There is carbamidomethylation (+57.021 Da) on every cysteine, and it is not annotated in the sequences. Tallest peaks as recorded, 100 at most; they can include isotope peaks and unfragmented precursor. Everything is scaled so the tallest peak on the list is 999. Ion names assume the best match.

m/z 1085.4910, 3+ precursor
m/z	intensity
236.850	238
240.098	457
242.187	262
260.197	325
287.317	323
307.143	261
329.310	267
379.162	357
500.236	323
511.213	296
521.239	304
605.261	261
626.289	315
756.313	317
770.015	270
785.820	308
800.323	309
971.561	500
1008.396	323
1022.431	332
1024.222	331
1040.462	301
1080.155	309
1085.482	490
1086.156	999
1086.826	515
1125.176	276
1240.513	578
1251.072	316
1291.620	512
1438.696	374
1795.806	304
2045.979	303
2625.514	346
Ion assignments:
ion	m/z
y2 +LK	260.197
y8	971.561
y10 +CC	1291.620
y11 +F	1438.696
b6	756.313
b8 +HD	1008.396
b20^2+	1240.513
y2-H2O	242.187
parent^3+	1085.482
Candidate: [Acetyl]-AEQQQEHDIDLDQSHFCCPVCLELLK (prob. 90%)
Monoisotopic mass: 3253.4478 Da
Backbone bonds with an ion: 7 of 25
Protein match: Tripartite motif-containing protein 16-like (LOC115589545, A0A671UN41)
Location: 2-27
Neutral mass: 3253.451 Da

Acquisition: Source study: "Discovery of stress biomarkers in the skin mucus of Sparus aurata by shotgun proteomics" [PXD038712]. The material is from Sparus aurata. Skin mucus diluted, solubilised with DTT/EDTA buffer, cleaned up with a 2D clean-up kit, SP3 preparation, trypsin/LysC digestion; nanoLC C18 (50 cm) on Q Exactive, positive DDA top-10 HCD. The enzyme used for digestion was trypsin. Spectra were acquired on Q Exactive.